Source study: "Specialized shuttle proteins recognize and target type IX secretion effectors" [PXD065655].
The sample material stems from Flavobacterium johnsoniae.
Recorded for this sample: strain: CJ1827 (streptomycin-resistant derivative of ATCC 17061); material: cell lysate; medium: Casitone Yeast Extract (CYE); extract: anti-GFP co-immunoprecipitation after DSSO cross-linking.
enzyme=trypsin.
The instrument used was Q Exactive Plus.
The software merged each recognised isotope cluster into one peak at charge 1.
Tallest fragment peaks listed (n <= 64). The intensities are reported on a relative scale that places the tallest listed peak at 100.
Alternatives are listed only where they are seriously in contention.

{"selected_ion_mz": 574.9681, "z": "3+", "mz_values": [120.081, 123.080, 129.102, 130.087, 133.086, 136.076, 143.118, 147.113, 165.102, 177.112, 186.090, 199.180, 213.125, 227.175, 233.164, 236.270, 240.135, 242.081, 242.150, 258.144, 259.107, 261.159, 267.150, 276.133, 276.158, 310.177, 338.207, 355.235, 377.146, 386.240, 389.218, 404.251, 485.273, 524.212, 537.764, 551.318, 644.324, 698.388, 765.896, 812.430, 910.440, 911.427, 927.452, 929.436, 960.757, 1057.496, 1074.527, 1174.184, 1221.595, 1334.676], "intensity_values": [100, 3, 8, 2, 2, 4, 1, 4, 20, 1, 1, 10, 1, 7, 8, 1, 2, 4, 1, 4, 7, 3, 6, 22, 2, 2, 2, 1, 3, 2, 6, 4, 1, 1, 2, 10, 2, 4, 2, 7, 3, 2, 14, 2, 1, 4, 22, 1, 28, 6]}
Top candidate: FQLLFFDNFFKEK (0.99)
Modified residues: none | Calculated monoisotopic mass: 1721.8817 Da | Mass error: +0.4 ppm | Matched intensity: 83% | Bond coverage: 11 of 12 | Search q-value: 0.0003 | Taxon: Flavobacterium johnsoniae | Order not fixed by the main ion series: F1-Q2
Explained peaks: 147.11 = y1, 276.16 = y2, 404.25 = y3, 551.32 = y4, 698.39 = y5, 812.43 = y6, 927.45 = y7, 1074.53 = y8, 537.76 = y8^2, 1221.60 = y9, 1334.68 = y10, 276.13 = b2, 389.22 = b3, 129.10 = y1-H2O, 130.09 = y1-NH3, 258.14 = y2-H2O, 386.24 = y3-H2O, 910.44 = y7-NH3, 1057.50 = y8-NH3, 259.11 = b2-NH3, 485.27 = b4-NH3, 199.18 = internal-LL-CO, 227.18 = internal-LL, 233.16 = internal-LF-CO, 242.15 = internal-QL, 261.16 = internal-LF, 355.24 = internal-QLL, 377.15 = internal-FDN, 524.21 = internal-FFDN, 120.08 = F immonium